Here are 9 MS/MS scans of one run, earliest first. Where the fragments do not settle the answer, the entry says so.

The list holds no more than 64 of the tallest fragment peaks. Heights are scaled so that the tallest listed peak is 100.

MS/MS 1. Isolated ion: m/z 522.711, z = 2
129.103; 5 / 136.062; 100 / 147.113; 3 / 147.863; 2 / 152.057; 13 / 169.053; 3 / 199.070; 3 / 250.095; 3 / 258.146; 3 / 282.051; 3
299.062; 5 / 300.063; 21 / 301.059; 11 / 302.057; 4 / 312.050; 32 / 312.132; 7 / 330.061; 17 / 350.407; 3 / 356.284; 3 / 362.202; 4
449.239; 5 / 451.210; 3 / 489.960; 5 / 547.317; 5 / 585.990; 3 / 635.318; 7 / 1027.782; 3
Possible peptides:
  S[Phospho]QNWSSQK (confidence 0.90)
Ion assignments: 129.103 y1-H2O; 147.113 y1; 258.146 y2-NH3; 312.132 b3-H3PO4; 362.202 y3; 449.239 y4; 635.318 y5

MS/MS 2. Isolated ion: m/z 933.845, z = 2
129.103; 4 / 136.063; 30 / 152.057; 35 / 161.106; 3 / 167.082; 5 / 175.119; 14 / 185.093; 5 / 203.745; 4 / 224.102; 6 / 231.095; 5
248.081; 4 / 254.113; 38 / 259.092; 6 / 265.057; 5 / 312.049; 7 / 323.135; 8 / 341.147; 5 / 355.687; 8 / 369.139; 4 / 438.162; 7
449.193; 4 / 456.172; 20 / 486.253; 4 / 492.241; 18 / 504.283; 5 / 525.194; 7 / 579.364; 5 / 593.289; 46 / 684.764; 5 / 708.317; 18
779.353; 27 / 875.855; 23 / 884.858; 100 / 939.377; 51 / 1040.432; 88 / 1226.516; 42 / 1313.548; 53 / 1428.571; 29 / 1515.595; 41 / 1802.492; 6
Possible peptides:
  S[Phospho]PSSDSWTC[Carbamidomethyl]ADTSTER (confidence 0.90)
  SPS[Phospho]SDSWTC[Carbamidomethyl]ADTSTER (confidence 0.10)
Ion assignments (best match): 167.082 b2-H3PO4; 175.119 y1; 185.093 int PS; 254.113 b3-H3PO4; 265.057 b2; 341.147 b4-H3PO4; 456.172 b5-H3PO4; 492.241 y4; 593.289 y5; 708.317 y6; 779.353 y7; 884.858 parent-H3PO4^2+; 939.377 y8; 1040.432 y9; 1226.516 y10; 1313.548 y11; 1428.571 y12; 1515.595 y13

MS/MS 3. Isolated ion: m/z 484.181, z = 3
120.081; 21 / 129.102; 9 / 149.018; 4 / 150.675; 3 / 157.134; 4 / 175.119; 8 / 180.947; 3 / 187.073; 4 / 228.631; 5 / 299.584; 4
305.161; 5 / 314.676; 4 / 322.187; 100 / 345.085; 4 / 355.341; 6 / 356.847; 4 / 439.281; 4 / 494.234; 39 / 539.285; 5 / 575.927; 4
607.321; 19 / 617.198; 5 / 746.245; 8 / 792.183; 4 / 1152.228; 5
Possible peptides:
  S[Phospho]QSDC[Carbamidomethyl]GELGDFR (confidence 0.65)
  SQS[Phospho]DC[Carbamidomethyl]GELGDFR (confidence 0.25)
Ion assignments (best match): 120.081 Imm-F; 175.119 y1; 187.073 int GE; 305.161 y2-NH3; 322.187 y2; 494.234 y4; 607.321 y5; 617.198 b6-H3PO4; 746.245 b7-H3PO4

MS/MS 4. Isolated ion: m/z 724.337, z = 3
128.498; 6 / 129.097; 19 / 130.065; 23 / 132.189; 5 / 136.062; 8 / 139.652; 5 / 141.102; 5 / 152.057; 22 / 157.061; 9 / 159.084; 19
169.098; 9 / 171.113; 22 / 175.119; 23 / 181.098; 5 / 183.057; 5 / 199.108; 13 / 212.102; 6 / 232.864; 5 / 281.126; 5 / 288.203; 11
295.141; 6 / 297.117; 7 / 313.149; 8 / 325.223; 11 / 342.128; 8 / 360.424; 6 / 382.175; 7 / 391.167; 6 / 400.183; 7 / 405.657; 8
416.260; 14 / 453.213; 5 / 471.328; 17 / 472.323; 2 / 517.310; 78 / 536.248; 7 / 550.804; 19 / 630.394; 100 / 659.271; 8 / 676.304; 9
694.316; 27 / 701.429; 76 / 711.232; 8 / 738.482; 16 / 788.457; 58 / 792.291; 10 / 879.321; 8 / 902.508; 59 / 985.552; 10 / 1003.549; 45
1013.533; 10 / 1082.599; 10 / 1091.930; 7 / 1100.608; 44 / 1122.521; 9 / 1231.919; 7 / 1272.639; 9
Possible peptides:
  TGSS[Phospho]PNSVSSSPTNSAITQLR (confidence 0.70)
  TGS[Phospho]SPNSVSSSPTNSAITQLR (confidence 0.15)
  T[Phospho]GSSPNSVSSSPTNSAITQLR (confidence 0.10)
Ion assignments (best match): 171.113 int PT-CO; 175.119 y1; 181.098 int PT-H2O; 199.108 int PT; 212.102 int PN; 288.203 y2; 295.141 int PTN-H2O; 313.149 int PTN; 400.183 int SPTN; 416.260 y3; 517.310 y4; 550.804 y10^2+; 630.394 y5; 701.429 y6; 711.232 b7; 788.457 y7; 792.291 b8-H2O; 879.321 b9-H2O; 902.508 y8; 985.552 y9-H2O; 1003.549 y9; 1082.599 y10-H2O; 1100.608 y10

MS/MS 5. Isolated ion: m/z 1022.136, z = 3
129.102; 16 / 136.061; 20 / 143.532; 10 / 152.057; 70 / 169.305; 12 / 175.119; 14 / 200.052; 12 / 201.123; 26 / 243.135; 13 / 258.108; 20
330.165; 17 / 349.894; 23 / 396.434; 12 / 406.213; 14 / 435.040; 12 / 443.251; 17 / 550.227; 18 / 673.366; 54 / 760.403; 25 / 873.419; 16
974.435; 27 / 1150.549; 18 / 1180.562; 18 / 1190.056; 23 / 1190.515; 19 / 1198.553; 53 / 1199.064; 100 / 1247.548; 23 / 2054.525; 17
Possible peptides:
  ISLEQPPNGSDT[Phospho]PNPEKYQESPGIQMK (confidence 0.60)
  ISLEQPPNGS[Phospho]DTPNPEKYQESPGIQMK (confidence 0.30)
Ion assignments (best match): 129.102 y1-H2O; 201.123 b2; 330.165 int SLE; 406.213 y3; 443.251 b4; 673.366 y6; 760.403 y7; 873.419 y15^2+; 1180.562 y10; 1190.515 y21-NH3^2+; 1198.553 y22-H3PO4^2+; 1199.064 y22-H3PO4^2+ M+1; 1247.548 y22^2+

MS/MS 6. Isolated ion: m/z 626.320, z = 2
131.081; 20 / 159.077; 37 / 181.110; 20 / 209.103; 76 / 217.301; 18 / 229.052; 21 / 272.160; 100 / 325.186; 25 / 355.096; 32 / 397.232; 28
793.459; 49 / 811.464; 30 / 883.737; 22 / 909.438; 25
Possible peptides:
  SALAPNLLTS[Phospho]GK (confidence 0.60)
  SALAPNLLT[Phospho]SGK (confidence 0.30)
Ion assignments (best match): 131.081 a2; 159.077 b2; 272.160 b3; 325.186 b4-H2O; 811.464 y8-H3PO4; 909.438 y8

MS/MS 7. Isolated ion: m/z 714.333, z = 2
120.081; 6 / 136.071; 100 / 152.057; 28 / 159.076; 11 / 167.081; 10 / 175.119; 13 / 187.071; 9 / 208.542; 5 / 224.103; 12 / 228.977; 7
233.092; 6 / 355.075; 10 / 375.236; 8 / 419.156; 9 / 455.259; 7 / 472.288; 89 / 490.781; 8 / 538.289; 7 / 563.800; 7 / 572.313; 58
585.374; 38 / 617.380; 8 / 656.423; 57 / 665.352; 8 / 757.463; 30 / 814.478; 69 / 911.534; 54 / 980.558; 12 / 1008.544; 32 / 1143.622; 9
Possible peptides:
  GEYS[Phospho]PGTALPSLR (confidence 0.99)
Ion assignments: 159.076 a2; 175.119 y1; 187.071 b2; 375.236 y3; 419.156 b4-H3PO4; 455.259 y4-NH3; 472.288 y4; 490.781 y10-H3PO4^2+; 572.313 y11-H3PO4^2+; 585.374 y5; 757.463 y7; 814.478 y8; 911.534 y9; 980.558 y10-H3PO4; 1143.622 y11-H3PO4

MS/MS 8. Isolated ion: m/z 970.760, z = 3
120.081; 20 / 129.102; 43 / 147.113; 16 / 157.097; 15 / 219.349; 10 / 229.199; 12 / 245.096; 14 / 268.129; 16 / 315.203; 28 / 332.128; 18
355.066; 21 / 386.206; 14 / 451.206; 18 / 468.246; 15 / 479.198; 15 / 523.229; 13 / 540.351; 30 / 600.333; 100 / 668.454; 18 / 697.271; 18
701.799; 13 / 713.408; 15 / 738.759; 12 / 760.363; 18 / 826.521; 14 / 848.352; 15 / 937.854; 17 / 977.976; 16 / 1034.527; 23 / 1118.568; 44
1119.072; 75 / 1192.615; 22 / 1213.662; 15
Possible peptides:
  SPM[Oxidation]FPALGEAS[Phospho]S[Phospho]DDDLFQSAKPKPAK (confidence 0.60)
  SPM[Oxidation]FPALGEASS[Phospho]DDDLFQS[Phospho]AKPKPAK (confidence 0.15)
  SPM[Oxidation]FPALGEAS[Phospho]SDDDLFQS[Phospho]AKPKPAK (confidence 0.15)
Ion assignments (best match): 120.081 Imm-F; 129.102 y1-H2O; 147.113 y1; 157.097 a2; 268.129 b3-CH4SO; 315.203 y3; 332.128 b3; 468.246 int PALGE; 479.198 b4; 540.351 y5; 668.454 y6; 760.363 b7; 826.521 y8

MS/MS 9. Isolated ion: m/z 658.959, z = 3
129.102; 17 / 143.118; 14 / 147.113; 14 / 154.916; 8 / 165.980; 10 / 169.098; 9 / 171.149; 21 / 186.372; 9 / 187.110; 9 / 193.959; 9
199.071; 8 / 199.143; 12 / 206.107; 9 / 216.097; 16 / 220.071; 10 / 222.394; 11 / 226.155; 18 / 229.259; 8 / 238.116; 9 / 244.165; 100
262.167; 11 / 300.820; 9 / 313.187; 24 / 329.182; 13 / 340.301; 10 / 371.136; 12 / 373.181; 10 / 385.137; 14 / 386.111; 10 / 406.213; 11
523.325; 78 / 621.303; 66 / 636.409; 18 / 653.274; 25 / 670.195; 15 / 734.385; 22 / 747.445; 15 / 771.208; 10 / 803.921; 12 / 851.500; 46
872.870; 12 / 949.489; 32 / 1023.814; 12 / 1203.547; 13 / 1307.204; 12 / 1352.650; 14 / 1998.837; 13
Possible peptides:
  SC[Carbamidomethyl]SS[Phospho]PAVSAVSQLPLS[Phospho]PK (confidence 0.50)
  S[Phospho]C[Carbamidomethyl]SSPAVSAVSQLPLS[Phospho]PK (confidence 0.25)
  SC[Carbamidomethyl]S[Phospho]SPAVSAVSQLPLS[Phospho]PK (confidence 0.10)
  something unlisted (confidence 0.15)
Ion assignments (best match): 129.102 y1-H2O; 147.113 y1; 169.098 int PA; 187.110 int VS; 216.097 int SQ; 220.071 a2; 226.155 y2-H2O; 244.165 y2; 262.167 y5-H3PO4^2+; 313.187 y3-H3PO4; 329.182 int SQL; 523.325 y5-H3PO4; 621.303 y5; 636.409 y6-H3PO4; 653.274 parent-NH3^3+; 670.195 b6; 734.385 y6; 851.500 y8-H3PO4; 949.489 y8

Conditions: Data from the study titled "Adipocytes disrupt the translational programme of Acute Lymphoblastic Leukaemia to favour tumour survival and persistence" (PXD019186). This sample is of Homo sapiens origin. Sample details: strain: Nalm-6; material: leukaemia cells isolated from co-culture; health: acute lymphoblastic leukaemia; medium: RPMI 1640 with 10% FBS; extract: phosphopeptides (TiO2 enrichment). Digestion of the proteins employed trypsin. The mass spectrometer was Q Exactive.